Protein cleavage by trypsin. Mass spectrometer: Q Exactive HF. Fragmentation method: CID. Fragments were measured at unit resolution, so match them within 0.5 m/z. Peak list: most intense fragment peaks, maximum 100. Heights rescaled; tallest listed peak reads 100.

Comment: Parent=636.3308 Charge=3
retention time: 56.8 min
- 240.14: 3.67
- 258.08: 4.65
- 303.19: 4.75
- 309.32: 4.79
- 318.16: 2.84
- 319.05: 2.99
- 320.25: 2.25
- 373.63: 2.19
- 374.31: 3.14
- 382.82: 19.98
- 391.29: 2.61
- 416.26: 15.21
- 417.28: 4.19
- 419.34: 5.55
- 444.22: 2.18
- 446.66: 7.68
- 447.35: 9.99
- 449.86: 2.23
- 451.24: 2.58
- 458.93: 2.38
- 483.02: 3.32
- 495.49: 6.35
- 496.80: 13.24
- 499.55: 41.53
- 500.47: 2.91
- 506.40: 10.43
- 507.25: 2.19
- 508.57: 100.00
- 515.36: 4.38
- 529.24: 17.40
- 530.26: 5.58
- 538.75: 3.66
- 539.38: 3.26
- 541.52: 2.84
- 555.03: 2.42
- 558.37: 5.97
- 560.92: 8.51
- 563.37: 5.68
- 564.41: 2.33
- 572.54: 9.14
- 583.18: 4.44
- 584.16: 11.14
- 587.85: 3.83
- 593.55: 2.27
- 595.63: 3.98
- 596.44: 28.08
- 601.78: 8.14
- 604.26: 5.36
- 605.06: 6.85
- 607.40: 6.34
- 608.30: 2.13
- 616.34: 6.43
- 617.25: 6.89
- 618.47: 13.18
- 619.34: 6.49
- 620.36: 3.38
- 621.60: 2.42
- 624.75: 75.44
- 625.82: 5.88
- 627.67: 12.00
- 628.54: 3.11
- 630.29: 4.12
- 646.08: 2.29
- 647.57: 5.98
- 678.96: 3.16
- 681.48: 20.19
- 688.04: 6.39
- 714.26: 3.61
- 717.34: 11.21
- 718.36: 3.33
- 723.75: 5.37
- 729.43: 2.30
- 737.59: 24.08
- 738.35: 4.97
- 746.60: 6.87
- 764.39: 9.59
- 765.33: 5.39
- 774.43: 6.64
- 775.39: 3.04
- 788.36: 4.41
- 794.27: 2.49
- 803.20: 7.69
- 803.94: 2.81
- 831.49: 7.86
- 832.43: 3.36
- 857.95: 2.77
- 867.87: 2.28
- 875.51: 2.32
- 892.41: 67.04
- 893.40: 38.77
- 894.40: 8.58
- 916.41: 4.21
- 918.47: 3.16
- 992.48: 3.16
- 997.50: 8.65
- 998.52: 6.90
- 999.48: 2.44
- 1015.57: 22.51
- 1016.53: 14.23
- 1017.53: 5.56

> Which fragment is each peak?
  508.57 y10++
  892.41 b5
  893.40 b5 13C
  737.59 b12-H2O++
  1015.57 y10
  382.82 b4++
  416.26 y3
  1016.53 y10 13C
  717.34 y6
  506.40 b2
  764.39 b4
  572.54 y11++
  997.50 y10-H2O
  831.49 y8
  774.43 y7
  616.34 y5
  419.34 b1
  765.33 b4 13C
  303.19 y2
  515.36 y4
  417.28 y3 13C
  832.43 y8 13C
  718.36 y6 13C
  918.47 y9
  775.39 y7 13C
  391.29 a1
  507.25 b2 13C

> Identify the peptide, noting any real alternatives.
(+304.21)-NSEEQPSGGTTVLQR
Match probability: 99%
Lower-ranked matches: n/a

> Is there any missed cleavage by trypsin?
There are none.

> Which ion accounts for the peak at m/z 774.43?
That peak, m/z 774.43, is y7: the last 7 residues (GTTVLQR), charge 1+.

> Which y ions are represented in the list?
y2, y3, y4, y5, y6, y7, y8, y9, y10 and y11.